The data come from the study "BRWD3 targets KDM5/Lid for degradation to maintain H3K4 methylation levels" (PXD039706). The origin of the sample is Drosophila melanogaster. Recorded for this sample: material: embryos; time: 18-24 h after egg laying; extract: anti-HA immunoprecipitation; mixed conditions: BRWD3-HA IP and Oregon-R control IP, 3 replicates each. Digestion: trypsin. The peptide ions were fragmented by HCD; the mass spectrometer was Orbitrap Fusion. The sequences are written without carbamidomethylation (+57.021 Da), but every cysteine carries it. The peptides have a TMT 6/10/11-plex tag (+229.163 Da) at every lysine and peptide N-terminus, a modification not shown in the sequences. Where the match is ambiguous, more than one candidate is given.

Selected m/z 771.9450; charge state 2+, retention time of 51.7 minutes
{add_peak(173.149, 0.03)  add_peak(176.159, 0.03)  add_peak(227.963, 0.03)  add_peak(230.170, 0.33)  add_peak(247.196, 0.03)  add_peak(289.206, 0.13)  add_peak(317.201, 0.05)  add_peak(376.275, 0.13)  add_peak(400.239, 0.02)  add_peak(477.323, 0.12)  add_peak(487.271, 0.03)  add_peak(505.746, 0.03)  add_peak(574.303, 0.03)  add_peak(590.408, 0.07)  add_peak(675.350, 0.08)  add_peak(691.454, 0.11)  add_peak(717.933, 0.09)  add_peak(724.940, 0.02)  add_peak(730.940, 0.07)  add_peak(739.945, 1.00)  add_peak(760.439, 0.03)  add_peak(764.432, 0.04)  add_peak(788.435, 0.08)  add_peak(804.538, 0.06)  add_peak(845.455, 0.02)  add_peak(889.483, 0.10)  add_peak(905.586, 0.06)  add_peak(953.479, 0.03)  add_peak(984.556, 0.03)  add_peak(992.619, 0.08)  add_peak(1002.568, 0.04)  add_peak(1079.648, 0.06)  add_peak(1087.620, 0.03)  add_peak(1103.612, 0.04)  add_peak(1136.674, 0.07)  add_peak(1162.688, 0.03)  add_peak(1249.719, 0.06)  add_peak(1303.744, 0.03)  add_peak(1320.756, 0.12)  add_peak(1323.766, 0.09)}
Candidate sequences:
- SM[Oxidation]SSTLTLTK	99%
Monoisotopic mass: 1541.8740 Da; Error: +0.9 ppm; Cleavages seen: 9 of 9; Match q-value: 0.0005; Observed mass: 1541.875 Da; Specificity: one end was not made by the enzyme
Identified fragments: 376.275 is y1, 477.323 is y2, 590.408 is y3, 691.454 is y4, 804.538 is y5, 905.586 is y6, 992.619 is y7, 1079.648 is y8, 317.201 is b1, 953.479 is b7, 1162.688 is y9-CH4SO, 400.239 is b2-CH4SO, 487.271 is b3-CH4SO, 574.303 is b4-CH4SO, 675.350 is b5-CH4SO, 788.435 is b6-CH4SO, 889.483 is b7-CH4SO, 1002.568 is b8-CH4SO, 1103.612 is b9-CH4SO, 289.206 is a1, 739.945 is prec-CH4SO(2+), 230.170 is whole tag